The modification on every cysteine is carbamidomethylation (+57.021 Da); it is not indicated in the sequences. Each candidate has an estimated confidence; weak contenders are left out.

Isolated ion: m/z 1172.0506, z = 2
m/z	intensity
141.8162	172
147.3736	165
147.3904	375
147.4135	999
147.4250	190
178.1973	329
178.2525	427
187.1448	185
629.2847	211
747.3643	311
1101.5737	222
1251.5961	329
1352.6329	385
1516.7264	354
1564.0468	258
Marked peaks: y5-NH3 (629.2847), y6 (747.3643), y11 (1251.5961), y12 (1352.6329)
Proposed peptide: LQQDLETYTTSSTQTQEQNK (60%) / other (40%)
Neutral mass: 2342.087 Da

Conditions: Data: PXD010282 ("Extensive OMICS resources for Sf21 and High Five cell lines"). The study's record names Spodoptera frugiperda and Trichoplusia ni. Sample details: strain: High Five; material: cells; extract: tryptic peptides, high pH reversed-phase prefractionated; method: MaxQuant Andromeda peak list, HCD FTMS. Proteolysis was carried out with trypsin. Multiply charged fragments may be listed at their singly charged m/z, since the data were charge-deconvoluted.